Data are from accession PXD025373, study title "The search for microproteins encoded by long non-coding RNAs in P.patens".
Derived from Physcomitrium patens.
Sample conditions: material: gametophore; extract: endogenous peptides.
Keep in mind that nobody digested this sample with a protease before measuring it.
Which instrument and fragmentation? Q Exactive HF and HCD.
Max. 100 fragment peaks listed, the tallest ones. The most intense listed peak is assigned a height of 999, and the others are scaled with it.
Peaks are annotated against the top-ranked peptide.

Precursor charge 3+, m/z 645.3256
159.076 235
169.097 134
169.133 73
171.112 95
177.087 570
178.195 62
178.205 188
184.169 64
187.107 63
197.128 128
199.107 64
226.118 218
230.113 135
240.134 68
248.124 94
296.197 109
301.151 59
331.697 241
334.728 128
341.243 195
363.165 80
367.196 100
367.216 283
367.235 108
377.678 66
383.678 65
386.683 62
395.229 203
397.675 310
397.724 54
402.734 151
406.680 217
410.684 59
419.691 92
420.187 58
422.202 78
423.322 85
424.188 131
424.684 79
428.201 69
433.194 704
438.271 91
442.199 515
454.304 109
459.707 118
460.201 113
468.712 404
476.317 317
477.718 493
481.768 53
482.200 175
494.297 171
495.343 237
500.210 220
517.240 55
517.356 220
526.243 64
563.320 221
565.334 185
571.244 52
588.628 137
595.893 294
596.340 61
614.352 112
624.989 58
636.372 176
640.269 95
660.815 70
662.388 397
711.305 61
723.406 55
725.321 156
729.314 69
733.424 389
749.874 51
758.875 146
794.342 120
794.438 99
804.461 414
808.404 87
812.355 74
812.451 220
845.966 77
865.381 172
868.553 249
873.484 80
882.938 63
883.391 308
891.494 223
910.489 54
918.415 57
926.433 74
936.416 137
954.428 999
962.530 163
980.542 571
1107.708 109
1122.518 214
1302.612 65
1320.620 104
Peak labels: y2 +SA (177.087), y3 +A (248.124), y7 (614.352), y9 +PT (812.451), y11 +PA (980.542), b5 (500.210), b7 +PQ (725.321), b7++ (363.165), b8 +S (812.355), b8++ (406.680), b9 +A (883.391), b9++ (442.199), b10 +A (954.428), b10++ (477.718), b11++ +P (526.243), b12 +A (1122.518), b14 +PT (1320.620), b14++ (660.815), b16++ +PV (758.875), b17++ +V (808.404), y2-H2O (159.076), y3-H2O (230.113), y4-H2O (301.151), y7-H2O (596.340), y9-H2O (794.438), y11-H2O (962.530), b5-H2O (482.200), b8-H2O (794.342), b8-H2O++ (397.675), b9-H2O (865.381), b9-H2O++ (433.194), b10-H2O (936.416), b10-H2O++ (468.712), b11-H2O++ (517.240), b14-H2O (1302.612), b16-H2O++ (749.874), a10 (926.433), internal-AP (169.097), internal-PV-CO (169.133), internal-VA (171.112), internal-PV (197.128), internal-TP (199.107), internal-PQ (226.118), internal-AAP (240.134), internal-PVV (296.197), internal-PAPT (367.196), internal-PVVA (367.235), internal-PTPV (395.229), internal-PVVAA (438.271), internal-PTPVV (494.297), internal-PAPTPV (563.320), internal-PTPVVA (565.334)
Rank 1: SSHSTPQSAAPAPTPVVAASA (prob. 99%)
PTMs: none
Chemical formula: C82H132N24O30
Theoretical neutral mass: 1932.9541 Da
Protein match: Uncharacterized protein (LOC112275815, A9SVQ5)
Position in protein: 345-365
Protein's organism: Physcomitrium patens
Precursor neutral mass: 1932.955 Da